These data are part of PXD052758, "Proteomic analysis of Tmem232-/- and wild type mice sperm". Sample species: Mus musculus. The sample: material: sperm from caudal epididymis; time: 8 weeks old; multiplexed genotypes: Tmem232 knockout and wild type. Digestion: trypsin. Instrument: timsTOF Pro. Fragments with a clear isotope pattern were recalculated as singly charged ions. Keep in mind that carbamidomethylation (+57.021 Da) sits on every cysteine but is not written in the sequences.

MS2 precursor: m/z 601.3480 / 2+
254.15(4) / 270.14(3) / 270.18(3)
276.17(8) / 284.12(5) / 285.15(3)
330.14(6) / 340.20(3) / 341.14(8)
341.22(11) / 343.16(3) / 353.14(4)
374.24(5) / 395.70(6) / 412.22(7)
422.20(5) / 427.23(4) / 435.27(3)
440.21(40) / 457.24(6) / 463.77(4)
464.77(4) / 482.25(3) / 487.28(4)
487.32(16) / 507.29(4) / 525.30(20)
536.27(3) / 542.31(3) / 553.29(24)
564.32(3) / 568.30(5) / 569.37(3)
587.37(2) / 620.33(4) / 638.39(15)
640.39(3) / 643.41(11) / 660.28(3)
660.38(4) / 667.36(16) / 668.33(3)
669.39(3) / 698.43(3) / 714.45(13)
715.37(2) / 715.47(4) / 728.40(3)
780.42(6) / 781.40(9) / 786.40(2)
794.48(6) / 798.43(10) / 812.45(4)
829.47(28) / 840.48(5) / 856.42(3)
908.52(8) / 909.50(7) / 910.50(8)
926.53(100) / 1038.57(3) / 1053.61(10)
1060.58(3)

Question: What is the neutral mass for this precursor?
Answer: Taking the proton mass 1.00728 off the m/z and then multiplying by 2 gives 1200.681 Da.

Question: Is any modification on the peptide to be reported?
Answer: Negative.

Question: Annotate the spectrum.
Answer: 270.18 internal GVL, 276.17 b2, 284.12 internal PDA, 343.16 internal DAGV, 374.24 y3, 412.22 internal KPDA, 440.21 internal PDAGV, 463.77 y9^2+, 487.32 y4, 643.41 y6, 714.45 y7, 715.37 b7, 812.45 y8-NH3, 829.47 y8, 908.52 y9-H2O, 909.50 y9-NH3, 926.53 y9, 1038.57 b10-NH3

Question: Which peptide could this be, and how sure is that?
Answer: FKPDAGVLLNK
Posterior probability: 99%

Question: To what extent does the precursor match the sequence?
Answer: A theoretical m/z of 601.3506 puts the error at -4.3 ppm.

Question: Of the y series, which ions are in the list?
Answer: y3, y4, y6, y7, y8 and y9.